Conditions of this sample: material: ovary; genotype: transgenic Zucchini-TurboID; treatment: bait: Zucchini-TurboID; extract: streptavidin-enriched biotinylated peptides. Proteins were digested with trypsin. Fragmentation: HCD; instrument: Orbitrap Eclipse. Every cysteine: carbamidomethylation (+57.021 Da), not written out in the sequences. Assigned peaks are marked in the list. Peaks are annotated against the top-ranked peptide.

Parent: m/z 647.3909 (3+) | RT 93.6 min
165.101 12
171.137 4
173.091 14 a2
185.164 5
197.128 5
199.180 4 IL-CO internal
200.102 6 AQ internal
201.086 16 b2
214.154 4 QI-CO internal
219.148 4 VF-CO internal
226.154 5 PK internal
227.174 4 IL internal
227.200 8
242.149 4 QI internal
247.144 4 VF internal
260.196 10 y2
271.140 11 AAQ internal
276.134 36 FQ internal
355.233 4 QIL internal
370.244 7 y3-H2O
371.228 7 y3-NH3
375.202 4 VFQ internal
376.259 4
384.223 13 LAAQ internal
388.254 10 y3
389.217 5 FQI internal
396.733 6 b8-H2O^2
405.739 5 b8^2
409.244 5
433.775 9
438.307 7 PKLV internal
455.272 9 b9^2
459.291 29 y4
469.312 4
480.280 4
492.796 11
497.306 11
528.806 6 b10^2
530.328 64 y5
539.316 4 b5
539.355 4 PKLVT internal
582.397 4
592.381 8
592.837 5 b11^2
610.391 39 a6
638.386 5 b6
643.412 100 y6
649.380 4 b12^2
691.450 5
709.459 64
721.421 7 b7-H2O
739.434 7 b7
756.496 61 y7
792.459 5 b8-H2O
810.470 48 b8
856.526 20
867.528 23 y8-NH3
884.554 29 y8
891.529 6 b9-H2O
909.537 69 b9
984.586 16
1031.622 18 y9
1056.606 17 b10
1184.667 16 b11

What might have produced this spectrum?
AEPKLVTAVFQILAAQLK [99%]

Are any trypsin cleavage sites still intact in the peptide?
Missed sites: 1, after K4.

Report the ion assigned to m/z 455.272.
You are looking at b9^2 at m/z 455.272, which corresponds to the first 9 residues (AEPKLVTAV), charge 2+.

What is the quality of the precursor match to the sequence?
The calculated m/z is 647.3908, so the error is +0.1 ppm.

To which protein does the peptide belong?
Myb-binding protein 1A (Mybbp1A, Q9W5E4), residues 196 to 213; number of other genes with the same peptide: 1.